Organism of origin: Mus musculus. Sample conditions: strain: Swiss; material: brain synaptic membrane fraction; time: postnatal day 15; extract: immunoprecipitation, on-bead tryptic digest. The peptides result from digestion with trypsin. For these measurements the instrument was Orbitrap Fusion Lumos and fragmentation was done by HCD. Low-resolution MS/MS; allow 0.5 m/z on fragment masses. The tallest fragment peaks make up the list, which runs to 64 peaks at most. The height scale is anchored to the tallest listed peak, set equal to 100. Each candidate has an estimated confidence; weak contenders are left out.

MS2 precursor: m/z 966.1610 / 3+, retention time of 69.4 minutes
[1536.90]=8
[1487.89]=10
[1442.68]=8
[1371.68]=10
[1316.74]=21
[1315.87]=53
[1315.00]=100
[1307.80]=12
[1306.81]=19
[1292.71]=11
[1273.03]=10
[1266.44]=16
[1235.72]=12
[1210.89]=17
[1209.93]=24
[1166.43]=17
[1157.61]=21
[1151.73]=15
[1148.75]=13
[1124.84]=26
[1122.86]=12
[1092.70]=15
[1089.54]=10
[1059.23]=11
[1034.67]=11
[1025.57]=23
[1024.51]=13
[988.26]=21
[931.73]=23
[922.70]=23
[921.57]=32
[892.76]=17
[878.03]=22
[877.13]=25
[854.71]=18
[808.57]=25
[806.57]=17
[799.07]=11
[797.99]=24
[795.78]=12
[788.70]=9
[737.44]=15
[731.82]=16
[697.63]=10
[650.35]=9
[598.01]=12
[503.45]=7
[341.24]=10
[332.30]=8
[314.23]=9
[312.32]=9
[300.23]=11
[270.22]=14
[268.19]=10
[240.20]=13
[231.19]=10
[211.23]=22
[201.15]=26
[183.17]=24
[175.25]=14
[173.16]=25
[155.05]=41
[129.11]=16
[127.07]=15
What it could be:
* GPLPLSSQ(deam)HRGDTDQASNILASFGLSAR: 0.35
* GPLPLSSQHRGDTDQ(deam)ASNILASFGLSAR: 0.35
* GPLPLSSQHR(cit)GDTDQASNILASFGLSAR: 0.05
* GPLPLSSQHRGDTDQASNILASFGLSAR picked at isotope +1: 0.05
Precursor neutral mass: 2895.461 Da
Interpreted peaks (first sequence):
[1536.90]=8 [?]
[1487.89]=10 [?]
[1442.68]=8 [?]
[1371.68]=10 [y26++]
[1316.74]=21 [?]
[1315.87]=53 [?]
[1315.00]=100 [y25++]
[1307.80]=12 [y13 iso1]
[1306.81]=19 [y13]
[1292.71]=11 [?]
[1273.03]=10 [?]
[1266.44]=16 [?]
[1235.72]=12 [y12]
[1210.89]=17 [?]
[1209.93]=24 [?]
[1166.43]=17 [y22++]
[1157.61]=21 [?]
[1151.73]=15 [?]
[1148.75]=13 [y11]
[1124.84]=26 [?]
[1122.86]=12 [?]
[1092.70]=15 [?]
[1089.54]=10 [?]
[1059.23]=11 [?]
[1034.67]=11 [y10]
[1025.57]=23 [?]
[1024.51]=13 [?]
[988.26]=21 [?]
[931.73]=23 [?]
[922.70]=23 [y9 iso1]
[921.57]=32 [y9]
[892.76]=17 [?]
[878.03]=22 [?]
[877.13]=25 [?]
[854.71]=18 [?]
[808.57]=25 [y8]
[806.57]=17 [?]
[799.07]=11 [?]
[797.99]=24 [?]
[795.78]=12 [?]
[788.70]=9 [?]
[737.44]=15 [y7]
[731.82]=16 [b14++]
[697.63]=10 [?]
[650.35]=9 [y6]
[598.01]=12 [?]
[503.45]=7 [y5]
[341.24]=10 [?]
[332.30]=8 [?]
[314.23]=9 [?]
[312.32]=9 [?]
[300.23]=11 [?]
[270.22]=14 [?]
[268.19]=10 [b3]
[240.20]=13 [a3]
[231.19]=10 [?]
[211.23]=22 [?]
[201.15]=26 [?]
[183.17]=24 [?]
[175.25]=14 [y1]
[173.16]=25 [?]
[155.05]=41 [b2]
[129.11]=16 [?]
[127.07]=15 [a2]